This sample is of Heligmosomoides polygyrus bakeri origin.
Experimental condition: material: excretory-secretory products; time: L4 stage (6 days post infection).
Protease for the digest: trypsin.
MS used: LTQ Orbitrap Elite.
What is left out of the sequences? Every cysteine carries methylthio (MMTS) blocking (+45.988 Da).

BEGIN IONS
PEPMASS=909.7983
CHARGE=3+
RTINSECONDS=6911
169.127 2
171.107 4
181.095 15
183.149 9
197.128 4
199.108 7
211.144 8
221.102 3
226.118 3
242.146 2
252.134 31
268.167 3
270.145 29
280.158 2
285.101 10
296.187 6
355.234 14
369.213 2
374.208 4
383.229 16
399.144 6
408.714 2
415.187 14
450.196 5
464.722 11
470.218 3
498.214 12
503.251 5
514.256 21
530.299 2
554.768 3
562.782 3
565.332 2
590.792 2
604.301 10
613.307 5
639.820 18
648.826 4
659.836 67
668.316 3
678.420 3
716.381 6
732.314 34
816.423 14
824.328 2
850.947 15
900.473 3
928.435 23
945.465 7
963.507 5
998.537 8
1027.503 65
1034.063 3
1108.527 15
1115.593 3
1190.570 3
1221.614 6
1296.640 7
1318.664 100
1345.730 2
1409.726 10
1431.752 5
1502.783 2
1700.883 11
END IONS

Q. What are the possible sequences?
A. M(ox)HNVYAPVVPTAIPIYEPLRPGCK (0.99)

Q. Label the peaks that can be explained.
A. y11 (1318.66), y11^2 (659.84), b9 (1027.50), b6 (732.31), internal PTA-H2O (252.13), internal PTA (270.15), b8 (928.44), b9^2 (514.26), b12-H2O^2 (639.82), internal PTAI (383.23), y9 (1108.53), y15^2 (850.95), y7 (816.42), b7^2 (415.19), b4 (498.21), b8^2 (464.72), y15 (1700.88), b2 (285.10), b11-H2O^2 (604.30), b13 (1409.73), internal IP-CO (183.15), internal IP (211.14), y18^2 (998.54), internal PT (199.11), b12 (1296.64), y8 (945.47), y12^2 (716.38), y10 (1221.61), b3 (399.14), b9-CH4SO (963.51), y12 (1431.75), b11^2 (613.31), internal PIYE (503.25), b12^2 (648.83), internal PV (197.13), internal PIY (374.21), y9^2 (554.77), b10^2 (562.78), a4 (470.22), y16^2 (900.47), b2-CH4SO (221.10), y20^2 (1115.59), internal APV (268.17), b6-CH4SO (668.32), y19^2 (1034.06), b13-CH4SO (1345.73), internal PVVPTA (565.33), internal VPTA (369.21), y13 (1502.78), y7^2 (408.71)

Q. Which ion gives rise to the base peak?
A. The ion at m/z 1318.664 is y11, corresponding to the last 11 residues (PIYEPLRPGCK), charge 1+.

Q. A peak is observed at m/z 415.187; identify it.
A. The ion b7^2 gives the peak at m/z 415.187; it corresponds to the first 7 residues (MHNVYAP), charge 2+.

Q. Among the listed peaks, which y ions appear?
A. y7, y8, y9, y10, y11, y12, y13, y15, y16, y18, y19 and y20.